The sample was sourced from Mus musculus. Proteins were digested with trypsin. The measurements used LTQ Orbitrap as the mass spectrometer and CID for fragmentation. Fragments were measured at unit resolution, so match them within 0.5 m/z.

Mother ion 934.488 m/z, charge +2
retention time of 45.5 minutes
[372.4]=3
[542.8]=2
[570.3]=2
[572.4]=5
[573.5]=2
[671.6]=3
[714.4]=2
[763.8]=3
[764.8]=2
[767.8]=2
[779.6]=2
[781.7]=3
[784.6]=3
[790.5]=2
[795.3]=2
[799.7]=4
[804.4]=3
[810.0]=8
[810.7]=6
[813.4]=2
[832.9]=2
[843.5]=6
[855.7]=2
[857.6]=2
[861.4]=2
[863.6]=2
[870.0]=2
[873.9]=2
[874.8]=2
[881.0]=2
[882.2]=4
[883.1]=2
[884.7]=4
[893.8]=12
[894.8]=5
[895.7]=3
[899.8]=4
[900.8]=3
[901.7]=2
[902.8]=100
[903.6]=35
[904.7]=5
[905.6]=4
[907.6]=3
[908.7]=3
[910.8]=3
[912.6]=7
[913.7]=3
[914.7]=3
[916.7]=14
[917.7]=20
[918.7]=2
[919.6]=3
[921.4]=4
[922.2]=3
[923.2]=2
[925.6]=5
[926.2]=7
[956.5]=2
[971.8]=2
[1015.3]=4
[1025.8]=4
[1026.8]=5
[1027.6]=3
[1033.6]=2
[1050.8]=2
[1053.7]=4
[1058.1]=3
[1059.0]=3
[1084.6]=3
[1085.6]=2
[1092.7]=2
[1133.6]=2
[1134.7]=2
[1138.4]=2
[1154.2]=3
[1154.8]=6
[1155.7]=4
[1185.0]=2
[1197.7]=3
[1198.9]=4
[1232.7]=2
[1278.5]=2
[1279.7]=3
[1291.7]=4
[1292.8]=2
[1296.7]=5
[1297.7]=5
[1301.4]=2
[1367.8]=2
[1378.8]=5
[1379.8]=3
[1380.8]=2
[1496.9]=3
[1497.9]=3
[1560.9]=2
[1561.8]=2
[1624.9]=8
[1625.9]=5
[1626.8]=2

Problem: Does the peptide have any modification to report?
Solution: Yes; oxidation on M5.

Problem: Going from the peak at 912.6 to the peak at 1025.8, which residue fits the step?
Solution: A gap of 113.2 fits leucine or isoleucine (L/I), residue mass 113.1.

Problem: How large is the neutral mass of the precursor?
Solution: With 1.00728 as the proton mass, (m/z − 1.00728) × 2 = 1866.961 Da.

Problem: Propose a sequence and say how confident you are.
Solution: LGTAM(+15.99)SHEIQLVAEGAPK
Confidence: very strong
Other contenders: none

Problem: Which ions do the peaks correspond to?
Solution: 372.4 -> y4, 572.4 -> y6 +AE, 671.6 -> y7 +V, 784.6 -> y8 +L, 912.6 -> y9 +Q, 1025.8 -> y10 +I, 1154.8 -> y11 +E, 1291.7 -> y12 +H, 1378.8 -> y13 +S, 714.4 -> b7, 843.5 -> b8 +E, 956.5 -> b9 +I, 1084.6 -> b10 +Q, 1197.7 -> b11 +L, 1296.7 -> b12 +V, 1367.8 -> b13 +A, 1496.9 -> b14 +E, 1624.9 -> b16 +GA, 1279.7 -> b12-NH3, 925.6 -> prec-H2O++, 573.5 -> y6 isotope, 913.7 -> y9 isotope, 1085.6 -> b10 isotope, 1155.7 -> y11 isotope, 1292.8 -> y12 isotope, 1297.7 -> b12 isotope, 1379.8 -> y13 isotope, 1497.9 -> b14 isotope, 1625.9 -> b16 isotope

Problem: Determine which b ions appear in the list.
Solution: b7, b8, b9, b10, b11, b12, b13, b14 and b16.

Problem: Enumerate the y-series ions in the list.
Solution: y4, y6, y7, y8, y9, y10, y11, y12 and y13.

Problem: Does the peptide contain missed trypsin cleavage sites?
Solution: Count: 0.